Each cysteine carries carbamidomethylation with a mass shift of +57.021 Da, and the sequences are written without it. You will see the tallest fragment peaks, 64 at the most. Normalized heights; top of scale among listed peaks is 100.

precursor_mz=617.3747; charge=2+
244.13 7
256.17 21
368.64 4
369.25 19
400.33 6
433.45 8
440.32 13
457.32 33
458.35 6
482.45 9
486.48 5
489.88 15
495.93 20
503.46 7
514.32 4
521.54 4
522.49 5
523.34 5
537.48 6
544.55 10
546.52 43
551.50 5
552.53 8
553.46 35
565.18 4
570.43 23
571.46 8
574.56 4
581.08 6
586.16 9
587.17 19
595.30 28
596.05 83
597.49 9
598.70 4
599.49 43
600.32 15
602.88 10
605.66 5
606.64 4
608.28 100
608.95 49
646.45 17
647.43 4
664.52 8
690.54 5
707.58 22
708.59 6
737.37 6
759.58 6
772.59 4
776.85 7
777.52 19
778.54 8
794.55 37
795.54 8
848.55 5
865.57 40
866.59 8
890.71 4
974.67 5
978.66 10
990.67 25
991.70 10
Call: (+43.01)-VLLASHLGRPK
P(correct): 0.90
Calculated monoisotopic mass: 1232.7353 Da
Precursor mass error: -0.4 ppm
Bonds covered: 10 of 10
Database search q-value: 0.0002
Protein: Phosphoglycerate kinase (pgk, P40924)
Position in protein: 54-64
Species: Bacillus subtilis
Matched peaks: 244.13 = y2, 400.33 = y3, 457.32 = y4, 570.43 = y5, 707.58 = y6, 794.55 = y7, 865.57 = y8, 433.45 = y8++, 978.66 = y9, 489.88 = y9++, 546.52 = y10++, 256.17 = b2, 369.25 = b3, 440.32 = b4, 664.52 = b6, 777.52 = b7, 990.67 = b9, 495.93 = b9++, 544.55 = b10++, 690.54 = y6-NH3, 848.55 = y8-NH3, 646.45 = b6-H2O, 759.58 = b7-H2O, 608.28 = prec-H2O++, 458.35 = y4 M+1, 571.46 = y5 M+1, 647.43 = b6-H2O M+1, 708.59 = y6 M+1, 778.54 = b7 M+1, 795.54 = y7 M+1, 866.59 = y8 M+1, 991.70 = b9 M+1

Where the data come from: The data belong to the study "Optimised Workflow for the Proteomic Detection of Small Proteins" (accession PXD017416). The sample was taken from Bacillus subtilis subsp. subtilis str. 168. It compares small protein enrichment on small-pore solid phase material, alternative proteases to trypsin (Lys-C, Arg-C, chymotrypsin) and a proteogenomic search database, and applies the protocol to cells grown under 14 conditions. Conditions of this sample: strain: 168 trp+; material: cells; extract: Lys-C digest; method: LTQ Orbitrap Elite, CID. The digestion used trypsin. How were the ions fragmented? By CID. Low-resolution MS/MS; allow 0.5 m/z on fragment masses.